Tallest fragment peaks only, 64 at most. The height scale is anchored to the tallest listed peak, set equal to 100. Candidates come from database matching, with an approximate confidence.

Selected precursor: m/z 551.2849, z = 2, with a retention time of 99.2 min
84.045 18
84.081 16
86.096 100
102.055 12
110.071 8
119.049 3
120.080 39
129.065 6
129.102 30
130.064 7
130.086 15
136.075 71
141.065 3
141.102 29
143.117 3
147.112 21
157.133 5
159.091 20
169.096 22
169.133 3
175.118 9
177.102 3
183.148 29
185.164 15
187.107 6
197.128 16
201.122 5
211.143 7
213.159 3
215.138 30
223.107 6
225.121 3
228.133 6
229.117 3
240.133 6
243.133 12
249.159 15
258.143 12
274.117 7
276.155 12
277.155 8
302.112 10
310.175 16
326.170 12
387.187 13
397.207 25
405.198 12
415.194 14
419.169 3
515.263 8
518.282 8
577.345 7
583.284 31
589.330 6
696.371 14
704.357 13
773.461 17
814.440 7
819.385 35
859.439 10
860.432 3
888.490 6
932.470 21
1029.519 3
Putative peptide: ELYIWSYK
Estimated confidence: very high, 98%
Alternatives: none
Mass error: +0.9 ppm
Order not shown by the fragments: E1-L2
Assigned peaks: 84.045 (immonium E-H2O), 84.081 (immonium K-NH3), 86.096 (immonium L/I), 102.055 (a1), 129.102 (y1-H2O), 130.086 (y1-NH3), 136.075 (immonium Y), 147.112 (y1), 159.091 (immonium W), 215.138 (a2), 225.121 (b2-H2O), 243.133 (b2), 249.159 (LY-CO internal), 274.117 (WS internal), 277.155 (LY internal), 310.175 (y2), 397.207 (y3), 583.284 (y4), 696.371 (y5), 859.439 (y6)
Probably mixed in: APIDWLEEK (2+), giving 169.096 (b2), 276.155 (y2), 405.198 (y3), 518.282 (y4), 704.357 (y5), 819.385 (y6), 932.470 (y7), 1029.519 (y8)

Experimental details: Organism(s): Mytilus edulis. Sample conditions: material: digestive gland mitochondria; extract: phosphoprotein enrichment; treatment: normoxic control. Proteins were proteolysed with trypsin. Data were collected on Q Exactive.